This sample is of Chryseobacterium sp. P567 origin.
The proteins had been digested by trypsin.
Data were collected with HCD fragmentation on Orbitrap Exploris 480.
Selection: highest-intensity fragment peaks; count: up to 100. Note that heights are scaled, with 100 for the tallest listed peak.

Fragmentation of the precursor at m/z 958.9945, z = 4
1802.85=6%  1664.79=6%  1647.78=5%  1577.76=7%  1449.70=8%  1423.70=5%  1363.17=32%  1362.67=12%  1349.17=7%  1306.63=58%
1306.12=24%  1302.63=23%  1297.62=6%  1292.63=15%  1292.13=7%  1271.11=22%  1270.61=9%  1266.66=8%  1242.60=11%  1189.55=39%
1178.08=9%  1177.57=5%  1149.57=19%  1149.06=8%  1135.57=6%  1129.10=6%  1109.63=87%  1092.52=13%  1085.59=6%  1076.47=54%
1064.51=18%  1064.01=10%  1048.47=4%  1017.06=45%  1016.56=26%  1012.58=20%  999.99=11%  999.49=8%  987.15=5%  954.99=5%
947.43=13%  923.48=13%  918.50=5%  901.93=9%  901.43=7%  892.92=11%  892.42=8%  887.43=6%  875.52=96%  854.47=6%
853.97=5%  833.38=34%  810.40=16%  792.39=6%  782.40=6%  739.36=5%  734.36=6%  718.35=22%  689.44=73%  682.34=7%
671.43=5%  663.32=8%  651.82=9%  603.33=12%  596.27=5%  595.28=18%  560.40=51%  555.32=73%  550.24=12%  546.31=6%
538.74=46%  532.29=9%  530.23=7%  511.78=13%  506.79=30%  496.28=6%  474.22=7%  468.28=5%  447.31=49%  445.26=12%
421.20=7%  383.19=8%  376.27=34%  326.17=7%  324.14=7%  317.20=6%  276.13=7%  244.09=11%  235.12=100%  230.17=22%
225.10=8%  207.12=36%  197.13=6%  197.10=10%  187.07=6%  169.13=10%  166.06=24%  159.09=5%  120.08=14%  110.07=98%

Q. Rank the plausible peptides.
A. (+229.16)-SGASADDNEIIFQSHPVEGLGEGAIPHWELAK(+229.16), 99%

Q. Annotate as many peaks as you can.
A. y(1) = 376.27 | y(2) = 447.31 | y(3) = 560.40 | y(4) = 689.44 | y(5) = 875.52 | y(6) = 1012.58 | y(6)^2 = 506.79 | y(7) = 1109.63 | y(7)^2 = 555.32 | y(14)^2 = 853.97 | y(15)^2 = 918.50 | y(17)^2 = 1016.56 | b(1) = 317.20 | b(3) = 445.26 | b(4) = 532.29 | b(5) = 603.33 | b(6) = 718.35 | b(7) = 833.38 | b(8) = 947.43 | b(9) = 1076.47 | b(10) = 1189.55 | b(11) = 1302.63 | b(12) = 1449.70 | b(13) = 1577.76 | b(14) = 1664.79 | b(15)^2 = 901.43 | b(17)^2 = 999.49 | b(18)^2 = 1064.01 | b(19)^2 = 1092.52 | b(20)^2 = 1149.06 | b(21)^2 = 1177.57 | b(23)^2 = 1270.61 | b(24)^2 = 1306.12 | b(25)^2 = 1362.67 | y(4)-18 = 671.43 | y(7)-18^2 = 546.31 | b(15)-18^2 = 892.42 | b(15)-17^2 = 892.92 | b(24)-17^2 = 1297.62 | a(9) = 1048.47 | int(PV-28) = 169.13 | int(AD) = 187.07 | int(SH-28) = 197.10 | int(PV) = 197.13 | int(HP-28) = 207.12 | int(SH) = 225.10 | int(HP) = 235.12 | int(NE) = 244.09 | int(FQ) = 276.13 | int(HW) = 324.14 | int(PVE) = 326.17 | int(PVEG) = 383.19 | int(PHW) = 421.20 | int(PVEGL) = 496.28 | int(PHWE) = 550.24 | int(PHWEL) = 663.32 | int(PHWELA) = 734.36 | imm(H) = 110.07 | imm(F) = 120.08 | imm(W) = 159.09 | whole tag = 230.17 | y(14)^2+i = 854.47 | b(15)^2+i = 901.93 | b(17)^2+i = 999.99 | y(17)^2+i = 1017.06 | b(18)^2+i = 1064.51 | b(20)^2+i = 1149.57 | b(21)^2+i = 1178.08 | b(23)^2+i = 1271.11 | b(24)^2+i = 1306.63 | b(25)^2+i = 1363.17